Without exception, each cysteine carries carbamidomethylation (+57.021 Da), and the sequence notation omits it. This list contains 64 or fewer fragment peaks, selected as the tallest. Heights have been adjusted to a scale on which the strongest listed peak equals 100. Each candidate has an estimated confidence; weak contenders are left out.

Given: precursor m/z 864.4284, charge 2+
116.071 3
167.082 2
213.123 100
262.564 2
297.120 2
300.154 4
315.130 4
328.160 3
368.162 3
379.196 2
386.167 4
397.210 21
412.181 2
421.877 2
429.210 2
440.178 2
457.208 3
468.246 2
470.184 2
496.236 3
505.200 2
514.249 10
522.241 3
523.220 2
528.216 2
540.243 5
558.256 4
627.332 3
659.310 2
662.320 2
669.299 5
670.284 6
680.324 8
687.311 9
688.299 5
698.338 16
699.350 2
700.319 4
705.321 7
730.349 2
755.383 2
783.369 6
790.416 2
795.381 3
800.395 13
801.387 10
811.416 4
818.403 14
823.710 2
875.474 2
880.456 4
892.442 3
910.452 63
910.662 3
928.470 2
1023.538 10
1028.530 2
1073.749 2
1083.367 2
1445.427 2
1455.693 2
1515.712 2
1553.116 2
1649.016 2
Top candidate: ENAAATFLPLSSEPSPP, 99%
Molecular formula: C77H118N18O27; Mass error: +0.5 ppm; Intensity explained: 74%; Bonds covered: 11 of 16; Measured neutral mass: 1726.842 Da
Annotated peaks: 116.071 [y1] | 213.123 [y2] | 297.120 [b3-H2O] | 300.154 [y3] | 315.130 [b3] | 328.160 [internal NAAA] | 368.162 [b4-H2O] | 379.196 [y4-H2O] | 386.167 [b4] | 397.210 [y4] | 429.210 [a5] | 440.178 [b5-NH3] | 457.208 [b5] | 514.249 [internal PLSSE] | 540.243 [b6-H2O] | 558.256 [b6] | 687.311 [b7-H2O] | 688.299 [b7-NH3] | 700.319 [y7] | 705.321 [b7] | 795.381 [y8-H2O] | 800.395 [b8-H2O] | 801.387 [b8-NH3] | 818.403 [b8] | 892.442 [y9-H2O] | 910.452 [y9] | 1023.538 [y10] | 1028.530 [b10] | 1515.712 [b15]

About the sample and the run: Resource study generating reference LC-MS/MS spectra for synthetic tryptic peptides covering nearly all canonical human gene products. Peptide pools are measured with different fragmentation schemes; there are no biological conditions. Experimental condition: run type: standard. The data were collected using HCD fragmentation. The peptides are synthetic standards.